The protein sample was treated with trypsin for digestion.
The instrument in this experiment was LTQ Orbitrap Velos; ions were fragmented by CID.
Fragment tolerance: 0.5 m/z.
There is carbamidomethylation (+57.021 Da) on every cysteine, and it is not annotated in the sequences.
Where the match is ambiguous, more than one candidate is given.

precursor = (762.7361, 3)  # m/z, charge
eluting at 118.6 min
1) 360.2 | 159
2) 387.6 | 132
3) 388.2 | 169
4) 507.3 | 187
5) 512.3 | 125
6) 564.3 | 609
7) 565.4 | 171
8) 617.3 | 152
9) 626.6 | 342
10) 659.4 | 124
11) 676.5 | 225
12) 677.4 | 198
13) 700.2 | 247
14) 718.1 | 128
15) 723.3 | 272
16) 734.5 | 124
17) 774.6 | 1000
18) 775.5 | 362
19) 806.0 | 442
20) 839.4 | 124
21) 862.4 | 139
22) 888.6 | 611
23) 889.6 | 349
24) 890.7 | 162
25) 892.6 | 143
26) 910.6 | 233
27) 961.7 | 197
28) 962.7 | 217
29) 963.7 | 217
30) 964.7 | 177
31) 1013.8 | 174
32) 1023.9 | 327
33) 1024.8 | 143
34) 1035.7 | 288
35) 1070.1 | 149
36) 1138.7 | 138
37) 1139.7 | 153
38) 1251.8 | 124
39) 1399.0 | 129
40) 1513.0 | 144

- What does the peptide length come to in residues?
  It contains 20 residues.

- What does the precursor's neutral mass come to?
  Using (m/z − 1.00728) × 3, the mass is 2285.186 Da.

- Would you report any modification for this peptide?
  No reportable modification.

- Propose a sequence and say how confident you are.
  QIYTGIYAIDLFNPIGFGQR - 99%

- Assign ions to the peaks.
  774.6 y7, 888.6 y8, 564.3 y5, 775.5 y7 13C, 889.6 y8 13C, 626.6 b11(2+), 1035.7 y9, 700.2 b12(2+), 910.6 b8, 676.5 b6, 507.3 y4, 565.4 y5 13C, 360.2 y3, 1513.0 b13, 892.6 b8-H2O, 862.4 y15(2+) or b15(2+), 1138.7 b10, 1399.0 b12, 839.4 b7, 1251.8 b11, 659.4 b6-NH3 or y6-H2O